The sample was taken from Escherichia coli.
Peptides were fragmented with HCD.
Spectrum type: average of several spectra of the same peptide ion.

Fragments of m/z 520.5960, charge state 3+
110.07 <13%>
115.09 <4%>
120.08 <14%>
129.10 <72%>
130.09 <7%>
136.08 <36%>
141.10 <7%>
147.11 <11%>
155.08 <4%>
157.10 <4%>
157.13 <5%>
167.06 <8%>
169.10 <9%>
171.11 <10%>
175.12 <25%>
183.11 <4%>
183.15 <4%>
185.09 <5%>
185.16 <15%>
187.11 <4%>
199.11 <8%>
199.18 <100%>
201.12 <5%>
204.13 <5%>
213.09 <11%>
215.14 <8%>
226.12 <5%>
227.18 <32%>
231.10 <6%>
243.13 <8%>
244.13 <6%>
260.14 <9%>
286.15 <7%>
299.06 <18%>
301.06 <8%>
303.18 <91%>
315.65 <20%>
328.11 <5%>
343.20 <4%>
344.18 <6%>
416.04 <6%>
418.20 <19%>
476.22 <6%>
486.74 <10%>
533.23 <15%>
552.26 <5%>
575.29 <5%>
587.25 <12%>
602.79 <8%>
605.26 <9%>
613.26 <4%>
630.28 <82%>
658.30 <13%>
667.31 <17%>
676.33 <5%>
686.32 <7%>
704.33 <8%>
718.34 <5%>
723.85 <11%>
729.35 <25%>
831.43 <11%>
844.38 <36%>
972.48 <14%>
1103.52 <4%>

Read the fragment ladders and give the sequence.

Precursor m/z 520.5960, charge 3+, neutral mass 1558.766 Da.

The y ions, taken from the C-terminus, build up from water plus a proton (19.018):
y1 175.12: +156.10 = R
y2 303.18: +128.06 = Q
y3 418.20: +115.02 = D
y4 533.23: +115.03 = D
y5 630.28: +97.05 = P
y6 729.35: +99.07 = V
y7 844.38: +115.03 = D
y8 972.48: +128.10 = K
y9 1103.52: +131.04 = M
Step from the final y ion to the whole peptide (MH+): 456.25 = an open gap

For the b series, read from the N-terminus and start from a proton (1.007):
b2 227.18: +226.17 = possibly L/I + L/I
b? 831.43: +604.25 = an open gap

The complement of y 1103.52 lies 230.08 from b 227.18: a gap (could be E + T, in either order)

Partial sequence: [226.17 Da][230.08 Da]MKDVPDDQR.

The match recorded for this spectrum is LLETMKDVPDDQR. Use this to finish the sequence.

LL weighs 226.168, for the gap of 226.17.
ET weighs 230.090, for the gap of 230.08.
Its calculated mass is 1558.766 Da, and the precursor gives 1558.766.

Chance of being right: 0.99
Peak identities: 175.12 [y_1 +R] | 303.18 [y_2 +Q] | 418.20 [y_3 +D] | 533.23 [y_4 +D] | 630.28 [y_5 +P] | 315.65 [y_5(2+)] | 729.35 [y_6 +V] | 844.38 [y_7 +D] | 972.48 [y_8 +K] | 486.74 [y_8(2+)] | 1103.52 [y_9 +M] | 552.26 [y_9(2+)] | 602.79 [y_10(2+) +T] | 667.31 [y_11(2+) +E] | 723.85 [y_12(2+) +L] | 227.18 [b_2 +LL] | 831.43 [b_7] | 286.15 [y_2-NH3] | 613.26 [y_5-NH3] | 658.30 [y_11-H2O(2+)] | 199.18 [a_2] | 185.09 [PD-CO internal] | 213.09 [PD internal] | 215.14 [LE-CO internal] | 231.10 [ET internal] | 243.13 [LE internal] | 244.13 [KD internal] | 260.14 [MK internal] | 328.11 [PDD internal] | 343.20 [KDV internal] | 344.18 [LET internal] | 476.22 [TMKD internal]